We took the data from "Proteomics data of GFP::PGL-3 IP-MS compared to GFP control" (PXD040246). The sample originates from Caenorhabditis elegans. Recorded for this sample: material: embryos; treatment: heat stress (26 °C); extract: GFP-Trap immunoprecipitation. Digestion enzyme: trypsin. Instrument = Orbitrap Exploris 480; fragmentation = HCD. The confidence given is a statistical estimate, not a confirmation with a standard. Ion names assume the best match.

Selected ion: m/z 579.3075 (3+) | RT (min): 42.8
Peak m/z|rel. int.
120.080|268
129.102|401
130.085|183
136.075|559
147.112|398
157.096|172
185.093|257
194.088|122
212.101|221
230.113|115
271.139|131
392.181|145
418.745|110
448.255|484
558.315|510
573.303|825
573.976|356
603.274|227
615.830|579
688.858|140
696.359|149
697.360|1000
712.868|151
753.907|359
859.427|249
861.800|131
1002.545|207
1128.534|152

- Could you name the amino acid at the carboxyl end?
  Lysine (K).

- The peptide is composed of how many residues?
  It has 15 residues.

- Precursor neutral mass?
  M = (m/z − 1.00728) × 3 = 1734.901 Da.

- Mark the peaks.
  147.112	y1
448.255	y4
1002.545	y9
558.315	y10(2+)
615.830	y11(2+)
697.360	y12(2+)
753.907	y13(2+)
230.113	b2
129.102	y1-18
130.085	y1-17
212.101	b2-18
603.274	b5-18
712.868	b13-18(2+)
573.303	parent-18(3+)
392.181	LYD internal
120.080	immonium F
136.075	immonium Y

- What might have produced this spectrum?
  QTLYDLNGNRIPGFK
How sure: almost certain, 99%

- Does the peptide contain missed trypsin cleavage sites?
  The number of missed sites is 1: after R10.

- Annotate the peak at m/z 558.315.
  m/z 558.315 is identified as y10(2+), representing the last 10 residues (LNGNRIPGFK), charge 2+.

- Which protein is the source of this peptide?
  RRM domain-containing protein (CELE_T07F10.3, Q22318), residues 123 to 137.

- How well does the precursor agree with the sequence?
  Compared with the calculated m/z (579.3090), the error amounts to -2.7 ppm.